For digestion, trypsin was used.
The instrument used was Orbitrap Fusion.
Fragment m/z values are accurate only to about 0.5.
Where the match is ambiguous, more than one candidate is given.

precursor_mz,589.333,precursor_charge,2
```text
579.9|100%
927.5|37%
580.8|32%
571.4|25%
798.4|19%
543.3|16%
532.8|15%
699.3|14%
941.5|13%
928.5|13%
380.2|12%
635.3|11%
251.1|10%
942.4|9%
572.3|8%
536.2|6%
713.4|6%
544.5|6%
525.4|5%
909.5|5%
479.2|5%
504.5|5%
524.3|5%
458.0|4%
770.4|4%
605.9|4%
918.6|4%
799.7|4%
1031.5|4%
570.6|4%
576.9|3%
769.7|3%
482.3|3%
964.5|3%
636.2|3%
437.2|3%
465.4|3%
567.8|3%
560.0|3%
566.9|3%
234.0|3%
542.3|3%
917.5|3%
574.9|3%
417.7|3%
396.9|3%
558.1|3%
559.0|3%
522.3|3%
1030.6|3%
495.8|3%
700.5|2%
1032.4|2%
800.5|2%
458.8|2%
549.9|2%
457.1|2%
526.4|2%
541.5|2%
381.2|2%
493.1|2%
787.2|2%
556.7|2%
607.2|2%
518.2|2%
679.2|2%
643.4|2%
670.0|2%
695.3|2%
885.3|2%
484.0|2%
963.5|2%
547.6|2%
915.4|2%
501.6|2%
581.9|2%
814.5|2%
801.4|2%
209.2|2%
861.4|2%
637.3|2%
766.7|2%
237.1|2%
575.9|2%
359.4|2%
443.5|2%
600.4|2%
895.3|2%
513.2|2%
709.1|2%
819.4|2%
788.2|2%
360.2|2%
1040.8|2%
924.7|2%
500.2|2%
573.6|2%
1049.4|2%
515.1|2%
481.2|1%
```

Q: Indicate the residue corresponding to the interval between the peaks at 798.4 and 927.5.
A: Subtraction gives 129.1, which matches the residue mass of glutamate (E) (129.0).

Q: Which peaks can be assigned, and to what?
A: 251.1 -> b2; 380.2 -> b3; 381.2 -> b3 isotope; 479.2 -> b4; 518.2 -> b5-H2O; 532.8 -> y10++; 536.2 -> b5; 579.9 -> parent-H2O++; 699.3 -> y7; 798.4 -> y8; 909.5 -> y9-H2O; 927.5 -> y9; 928.5 -> y9 isotope; 1031.5 -> b10; 1032.4 -> b10 isotope

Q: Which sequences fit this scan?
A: IHEVGGPEVLK - 99%